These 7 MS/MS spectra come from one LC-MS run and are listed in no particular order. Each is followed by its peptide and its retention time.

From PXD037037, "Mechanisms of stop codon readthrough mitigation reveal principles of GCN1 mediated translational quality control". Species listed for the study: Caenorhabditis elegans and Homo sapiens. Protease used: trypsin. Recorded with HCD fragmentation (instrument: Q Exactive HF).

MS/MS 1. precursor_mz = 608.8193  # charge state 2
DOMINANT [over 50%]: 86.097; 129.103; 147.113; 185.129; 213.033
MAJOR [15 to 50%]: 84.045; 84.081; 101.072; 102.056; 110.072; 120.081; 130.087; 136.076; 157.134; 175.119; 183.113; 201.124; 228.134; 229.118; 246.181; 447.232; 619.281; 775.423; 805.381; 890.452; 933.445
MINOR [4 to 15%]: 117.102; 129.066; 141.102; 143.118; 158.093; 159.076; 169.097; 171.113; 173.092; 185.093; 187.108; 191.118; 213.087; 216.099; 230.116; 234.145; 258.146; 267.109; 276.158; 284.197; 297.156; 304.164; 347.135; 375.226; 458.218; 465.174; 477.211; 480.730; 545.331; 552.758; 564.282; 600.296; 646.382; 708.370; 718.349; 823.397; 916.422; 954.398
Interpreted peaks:
  84.045 imm. Q-NH3
  86.097 imm. L/I
  101.072 imm. Q
  157.134 a2
  158.093 y1-NH3
  175.119 y1
  185.129 b2
  216.099 GAS internal
  284.197 b3
  447.232 y5
  458.218 y10-H2O^2
  619.281 y7
  718.349 y8
  805.381 y9
  916.422 y10-NH3
  933.445 y10
Top hit: ALVQSVGN[Deamidated]GASGR (98%)
tR = 47.7 min

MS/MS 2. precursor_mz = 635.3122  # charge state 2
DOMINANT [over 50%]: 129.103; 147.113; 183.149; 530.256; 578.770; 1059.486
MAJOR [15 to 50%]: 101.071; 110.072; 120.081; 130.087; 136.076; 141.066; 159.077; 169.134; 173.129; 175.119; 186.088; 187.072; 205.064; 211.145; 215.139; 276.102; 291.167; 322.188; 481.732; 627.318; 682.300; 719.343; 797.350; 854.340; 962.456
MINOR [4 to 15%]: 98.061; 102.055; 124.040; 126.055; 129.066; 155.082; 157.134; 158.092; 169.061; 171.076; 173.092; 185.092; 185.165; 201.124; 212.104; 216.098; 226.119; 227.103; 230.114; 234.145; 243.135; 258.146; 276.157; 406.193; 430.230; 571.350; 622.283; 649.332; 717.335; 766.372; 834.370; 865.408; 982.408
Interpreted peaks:
  101.071 imm. Q
  102.055 imm. E
  129.103 y1-H2O
  130.087 y1-NH3
  147.113 y1
  183.149 a2
  211.145 b2
  258.146 y2-H2O
  276.157 y2
  430.230 y4
  578.770 y11^2
  719.343 y7
  834.370 y8
  1059.486 y10
Top hit: LPPQN[Deamidated]TGMGPEK (98%)
tR = 50.8 min

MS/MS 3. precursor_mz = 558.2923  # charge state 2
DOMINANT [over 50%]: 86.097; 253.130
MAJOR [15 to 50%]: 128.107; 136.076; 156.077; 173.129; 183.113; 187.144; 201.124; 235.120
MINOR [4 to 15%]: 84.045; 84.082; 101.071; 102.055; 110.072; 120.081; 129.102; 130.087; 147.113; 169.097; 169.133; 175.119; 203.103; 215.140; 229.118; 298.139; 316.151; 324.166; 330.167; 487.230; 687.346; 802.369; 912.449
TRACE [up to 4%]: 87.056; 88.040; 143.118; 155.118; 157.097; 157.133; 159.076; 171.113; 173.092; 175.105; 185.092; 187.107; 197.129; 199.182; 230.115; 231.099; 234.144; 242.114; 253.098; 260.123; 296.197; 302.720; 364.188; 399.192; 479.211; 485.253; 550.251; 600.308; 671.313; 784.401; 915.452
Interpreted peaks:
  86.097 imm. L/I
  88.040 imm. D
  110.072 imm. H
  136.076 imm. Y
  156.077 y1
  169.097 AP internal
  173.129 a2
  183.113 b2-H2O
  187.144 TL-CO internal
  197.129 TL-H2O internal
  201.124 b2
  215.140 TL internal
  229.118 LD internal
  235.120 y2-H2O
  253.130 y2
  296.197 b3-H2O
  298.139 LDS-H2O internal
  316.151 LDS internal
  324.166 y3
  330.167 TLD internal
  364.188 SLY internal
  479.211 DSLY internal
  487.230 y4
  600.308 y5
  687.346 y6
  802.369 y7
  915.452 y8
Top hit: VTLDSLYAPH (99%)
tR = 100.1 min

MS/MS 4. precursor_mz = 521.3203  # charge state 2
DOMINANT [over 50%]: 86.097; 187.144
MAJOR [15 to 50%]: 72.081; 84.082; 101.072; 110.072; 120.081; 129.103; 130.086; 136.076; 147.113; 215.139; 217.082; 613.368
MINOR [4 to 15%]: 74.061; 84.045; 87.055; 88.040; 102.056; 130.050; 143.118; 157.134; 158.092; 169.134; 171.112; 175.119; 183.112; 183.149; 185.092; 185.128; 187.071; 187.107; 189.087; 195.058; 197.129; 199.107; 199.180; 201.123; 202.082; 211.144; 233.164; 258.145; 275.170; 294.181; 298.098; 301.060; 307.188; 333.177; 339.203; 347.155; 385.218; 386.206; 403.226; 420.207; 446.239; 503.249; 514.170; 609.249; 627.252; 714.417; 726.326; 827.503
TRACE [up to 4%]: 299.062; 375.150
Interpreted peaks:
  74.061 a1
  84.045 imm. Q-NH3
  84.082 imm. K-NH3
  86.097 imm. L/I
  101.072 imm. Q
  129.103 y1-H2O
  130.086 y1-NH3
  147.113 y1
  171.112 TP-CO internal
  183.149 PL-CO internal
  187.144 a2
  197.129 b2-H2O
  199.107 TP internal
  211.144 PL internal
  215.139 b2
  258.145 y2-NH3
  275.170 y2
  307.188 y5^2
  339.203 PLQ internal
  385.218 y3-H2O
  386.206 y3-NH3
  403.226 y3
  613.368 y5
  714.417 y6
  827.503 y7
Top hit: TLITPLQQK (99%)
tR = 78.3 min

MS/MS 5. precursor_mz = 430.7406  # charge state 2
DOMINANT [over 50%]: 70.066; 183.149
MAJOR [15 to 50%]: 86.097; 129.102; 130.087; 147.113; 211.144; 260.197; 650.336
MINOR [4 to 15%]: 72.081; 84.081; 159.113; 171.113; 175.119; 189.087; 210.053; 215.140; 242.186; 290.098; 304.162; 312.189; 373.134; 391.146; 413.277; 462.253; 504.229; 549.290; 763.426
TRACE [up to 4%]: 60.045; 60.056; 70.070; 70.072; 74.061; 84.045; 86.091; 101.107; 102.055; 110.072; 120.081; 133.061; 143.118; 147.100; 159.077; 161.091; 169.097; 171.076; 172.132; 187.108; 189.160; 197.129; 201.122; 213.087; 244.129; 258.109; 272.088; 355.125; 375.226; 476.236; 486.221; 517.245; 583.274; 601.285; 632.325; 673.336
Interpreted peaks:
  60.045 imm. S
  70.066 imm. P
  74.061 imm. T
  84.081 imm. K-NH3
  86.097 imm. L/I
  101.107 imm. K
  129.102 y1-H2O
  130.087 y1-NH3
  147.113 y1
  161.091 TS-CO internal
  171.076 TS-H2O internal
  183.149 a2
  189.087 TS internal
  197.129 IT-H2O internal
  211.144 b2
  215.140 IT internal
  242.186 y2-H2O
  260.197 y2
  272.088 SSD-H2O internal
  290.098 SSD internal
  312.189 b3
  375.226 y3
  391.146 TSSD internal
  462.253 y4
  549.290 y5
  583.274 b6-H2O
  601.285 b6
  632.325 y6-H2O
  650.336 y6
  763.426 y7
Top hit: PITSSDLK (99%)
tR = 33.7 min

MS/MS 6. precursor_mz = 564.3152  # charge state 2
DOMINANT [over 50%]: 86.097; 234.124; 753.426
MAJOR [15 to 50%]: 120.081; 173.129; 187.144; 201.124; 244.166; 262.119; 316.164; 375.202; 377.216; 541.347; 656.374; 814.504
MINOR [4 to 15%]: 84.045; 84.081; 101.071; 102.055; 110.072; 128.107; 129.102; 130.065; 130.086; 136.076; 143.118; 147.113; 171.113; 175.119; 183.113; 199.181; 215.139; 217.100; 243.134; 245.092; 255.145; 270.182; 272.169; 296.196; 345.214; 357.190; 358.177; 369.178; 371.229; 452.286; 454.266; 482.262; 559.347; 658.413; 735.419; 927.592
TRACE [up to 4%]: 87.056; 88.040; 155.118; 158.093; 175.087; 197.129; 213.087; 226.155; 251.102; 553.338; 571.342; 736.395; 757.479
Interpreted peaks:
  86.097 imm. L/I
  87.056 a1
  120.081 imm. F
  158.093 y1-NH3
  175.119 y1
  213.087 PN[Deamidated] internal
  234.124 a2
  245.092 b2-NH3
  255.145 y2-NH3
  262.119 b2
  270.182 GVL internal
  272.169 y2
  357.190 b3-H2O
  358.177 b3-NH3
  369.178 PN[Deamidated]GV internal
  375.202 b3
  377.216 y7^2
  482.262 PN[Deamidated]GVL internal
  541.347 y5
  656.374 y6
  736.395 y7-NH3
  753.426 y7
Top hit: NFLPN[Deamidated]GVLPR (99%)
tR = 117.4 min

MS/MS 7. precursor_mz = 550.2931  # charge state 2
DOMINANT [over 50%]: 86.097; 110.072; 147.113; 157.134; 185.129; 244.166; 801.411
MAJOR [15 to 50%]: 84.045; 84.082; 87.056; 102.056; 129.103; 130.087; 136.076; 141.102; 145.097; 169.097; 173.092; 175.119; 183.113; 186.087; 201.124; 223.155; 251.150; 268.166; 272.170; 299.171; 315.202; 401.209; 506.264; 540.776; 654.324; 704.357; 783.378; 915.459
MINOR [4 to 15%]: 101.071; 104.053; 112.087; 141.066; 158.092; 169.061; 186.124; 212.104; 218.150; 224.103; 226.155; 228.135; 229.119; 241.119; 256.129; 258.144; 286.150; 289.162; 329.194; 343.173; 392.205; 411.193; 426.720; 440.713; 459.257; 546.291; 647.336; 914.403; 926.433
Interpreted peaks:
  84.082 imm. K-NH3
  86.097 imm. L/I
  87.056 imm. N
  129.103 y1-H2O
  130.087 y1-NH3
  147.113 y1
  157.134 a2
  185.129 b2
  201.124 y2-NH3
  218.150 y2
  256.129 PGT internal
  299.171 b3
  315.202 y3
  392.205 y9-H2O^2
  401.209 y9^2
  459.257 y5
  506.264 y11-NH3^2
  546.291 y6
  647.336 y7
  704.357 y8
  801.411 y9
  915.459 y10
Top hit: AINPGTSGSPAK (99%)
tR = 25.9 min